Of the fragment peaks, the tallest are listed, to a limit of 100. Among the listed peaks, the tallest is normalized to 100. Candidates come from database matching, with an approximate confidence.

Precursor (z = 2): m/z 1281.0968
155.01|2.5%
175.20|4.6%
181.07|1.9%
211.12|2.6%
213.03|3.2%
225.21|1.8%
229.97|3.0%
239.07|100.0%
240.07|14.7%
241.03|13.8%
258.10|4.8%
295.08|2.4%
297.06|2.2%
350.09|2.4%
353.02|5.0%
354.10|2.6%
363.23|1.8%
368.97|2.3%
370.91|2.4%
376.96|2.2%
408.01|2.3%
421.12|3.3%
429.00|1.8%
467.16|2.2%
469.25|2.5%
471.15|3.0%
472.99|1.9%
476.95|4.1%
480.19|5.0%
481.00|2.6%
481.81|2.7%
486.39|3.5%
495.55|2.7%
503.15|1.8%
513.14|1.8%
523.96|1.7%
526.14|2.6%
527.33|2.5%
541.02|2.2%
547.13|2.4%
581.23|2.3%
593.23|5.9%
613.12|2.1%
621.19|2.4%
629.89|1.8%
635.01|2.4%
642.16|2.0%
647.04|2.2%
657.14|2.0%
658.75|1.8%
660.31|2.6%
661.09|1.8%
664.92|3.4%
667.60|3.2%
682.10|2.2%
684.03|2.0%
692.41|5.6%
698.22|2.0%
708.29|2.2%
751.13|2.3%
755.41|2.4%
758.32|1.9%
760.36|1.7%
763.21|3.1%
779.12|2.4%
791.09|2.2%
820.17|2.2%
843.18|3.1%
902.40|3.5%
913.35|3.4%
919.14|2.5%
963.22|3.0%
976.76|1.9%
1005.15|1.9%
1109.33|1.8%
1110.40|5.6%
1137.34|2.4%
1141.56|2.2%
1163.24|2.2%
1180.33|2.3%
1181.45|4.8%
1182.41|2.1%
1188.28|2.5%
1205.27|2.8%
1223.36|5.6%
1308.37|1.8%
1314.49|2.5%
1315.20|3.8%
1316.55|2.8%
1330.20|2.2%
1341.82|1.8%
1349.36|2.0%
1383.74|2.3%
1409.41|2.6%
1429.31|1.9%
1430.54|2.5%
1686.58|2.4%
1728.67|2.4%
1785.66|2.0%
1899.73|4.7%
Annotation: y1 +R (175.20), y4 +CTT (480.19), y5 +L (593.23), y6 +V (692.41), y10 (1110.40), y12 +GF (1314.49), y16 (1728.67), b3-H2O (353.02), b4-NH3 (467.16), b5-H2O (581.23), a2 (229.97)
Putative peptide: QEIIDSM(+15.99)GENNGFTSMVVLCTTR (very high, 98%)
Chemical formula: C105H173N29O39S3
Error: +7.1 ppm
Intensity explained: 11%
Backbone bonds with an ion: 7 of 22
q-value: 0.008
From protein: Putative major head protein (ORF122, F1D1E5)
Residues: 189-211
Observed mass: 2560.179 Da
Order not fixed by the main ion series: Q1-M7, G8-N11, G12-F13, T14-V17, C20-T22

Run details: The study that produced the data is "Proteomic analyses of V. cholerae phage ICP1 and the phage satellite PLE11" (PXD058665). Organisms in this study: Vibrio cholerae O1 biovar El Tor str. N16961 and Vibrio phage ICP1_2006_E. The sample: strain: ICP1_2006_Dha_E deltaCRISPR deltacas2-3; material: purified ICP1 virions; genotype: PLE-negative host; treatment: infection with ICP1_2006_Dha_E deltaCRISPR deltacas2-3 at MOI 2.5. The protein sample was treated with trypsin for digestion. Spectra from Orbitrap Fusion Lumos, fragmentation method HCD. Fragment masses are of low resolution, good to about 0.5 m/z.